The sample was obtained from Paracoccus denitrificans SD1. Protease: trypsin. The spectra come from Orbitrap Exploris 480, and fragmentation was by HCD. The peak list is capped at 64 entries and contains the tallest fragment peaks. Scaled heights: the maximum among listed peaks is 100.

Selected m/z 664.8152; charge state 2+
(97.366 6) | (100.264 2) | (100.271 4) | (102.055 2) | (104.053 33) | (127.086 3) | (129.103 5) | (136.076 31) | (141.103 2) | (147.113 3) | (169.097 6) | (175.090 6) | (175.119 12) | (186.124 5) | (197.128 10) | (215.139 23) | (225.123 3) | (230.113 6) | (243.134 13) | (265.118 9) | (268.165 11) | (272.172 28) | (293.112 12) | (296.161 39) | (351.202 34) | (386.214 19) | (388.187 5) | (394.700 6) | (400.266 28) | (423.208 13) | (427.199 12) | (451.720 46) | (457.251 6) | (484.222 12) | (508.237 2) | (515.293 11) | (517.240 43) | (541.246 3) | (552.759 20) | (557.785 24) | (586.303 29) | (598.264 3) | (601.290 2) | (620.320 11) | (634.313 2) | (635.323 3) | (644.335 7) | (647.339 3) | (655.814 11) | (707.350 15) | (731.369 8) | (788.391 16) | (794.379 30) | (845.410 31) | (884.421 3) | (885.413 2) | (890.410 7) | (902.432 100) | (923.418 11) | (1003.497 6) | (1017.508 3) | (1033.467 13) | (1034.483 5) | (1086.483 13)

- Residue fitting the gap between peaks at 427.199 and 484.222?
  Subtraction gives 57.023, which matches the residue mass of glycine (G) (57.021).

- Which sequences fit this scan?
  (pyro)-QLAMGGGSEDKPR
Posterior probability: 0.99

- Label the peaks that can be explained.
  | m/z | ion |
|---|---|
| 102.055 | imm(E) |
| 104.053 | imm(M) |
| 175.119 | y1 |
| 197.128 | a2 |
| 225.123 | b2 |
| 268.165 | a3 |
| 272.172 | y2 |
| 296.161 | b3 |
| 394.700 | y7(2+) |
| 400.266 | y3 |
| 423.208 | y8(2+) |
| 427.199 | b4 |
| 451.720 | y9(2+) |
| 484.222 | b5 |
| 508.237 | y10-H2O(2+) |
| 515.293 | y4 |
| 517.240 | y10(2+) |
| 541.246 | b6 |
| 552.759 | y11(2+) |
| 598.264 | b7 |
| 644.335 | y5 |
| 655.814 | precursor-H2O(2+) |
| 731.369 | y6 |
| 788.391 | y7 |
| 845.410 | y8 |
| 884.421 | y9-H2O |
| 885.413 | y9-NH3 |
| 902.432 | y9 |
| 1033.467 | y10 |
Probable second peptide in the scan: EIYESSYAPGGR/2 at m/z 664.81, with b2 243.134, y4 386.214, y5 457.251, y7 707.350, y8 794.379, y9 923.418, y10 1086.483